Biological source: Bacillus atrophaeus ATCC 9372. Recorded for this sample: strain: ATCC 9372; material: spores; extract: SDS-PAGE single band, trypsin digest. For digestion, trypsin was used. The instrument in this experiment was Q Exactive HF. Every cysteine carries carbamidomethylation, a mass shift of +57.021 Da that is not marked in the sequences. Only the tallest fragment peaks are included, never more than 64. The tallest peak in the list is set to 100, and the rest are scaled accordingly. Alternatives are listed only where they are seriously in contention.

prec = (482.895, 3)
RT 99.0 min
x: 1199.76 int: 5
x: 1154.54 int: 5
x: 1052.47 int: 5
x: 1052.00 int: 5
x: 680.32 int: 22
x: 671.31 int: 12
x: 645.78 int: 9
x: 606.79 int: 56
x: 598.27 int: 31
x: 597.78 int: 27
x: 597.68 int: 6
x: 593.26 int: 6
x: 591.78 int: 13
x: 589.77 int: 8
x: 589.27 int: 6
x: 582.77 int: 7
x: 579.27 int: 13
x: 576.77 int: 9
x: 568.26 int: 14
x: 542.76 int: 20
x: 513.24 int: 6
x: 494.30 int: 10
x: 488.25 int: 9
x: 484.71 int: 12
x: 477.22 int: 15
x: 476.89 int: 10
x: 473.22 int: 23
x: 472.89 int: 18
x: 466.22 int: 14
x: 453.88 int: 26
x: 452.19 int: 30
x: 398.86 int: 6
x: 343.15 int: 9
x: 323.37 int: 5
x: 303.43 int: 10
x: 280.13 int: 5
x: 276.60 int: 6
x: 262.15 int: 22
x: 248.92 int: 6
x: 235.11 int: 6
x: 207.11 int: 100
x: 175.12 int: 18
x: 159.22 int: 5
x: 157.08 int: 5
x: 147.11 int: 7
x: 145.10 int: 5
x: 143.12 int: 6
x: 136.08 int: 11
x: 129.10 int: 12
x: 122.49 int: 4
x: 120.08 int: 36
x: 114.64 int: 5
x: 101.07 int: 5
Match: SFQVNVFVPESR with a calcium ion in place of two protons (+37.947 Da); the site is not settled
Confidence: doubtful, 30%
Alternatives: something else (leaning, 70%)
Labelled peaks: 101.07 [Q immonium] | 120.08 [F immonium] | 175.12 [y1] | 207.11 [a2] | 235.11 [b2] | 262.15 [y2] | 453.88 [y11+++] | 476.89 [precursor-H2O+++] | 477.22 [precursor-NH3+++] | 484.71 [y8-NH3++] | 542.76 [y9++] | 597.78 [y10-H2O++] | 598.27 [y10-NH3++] | 606.79 [y10++] | 671.31 [y11-H2O++] | 680.32 [y11++]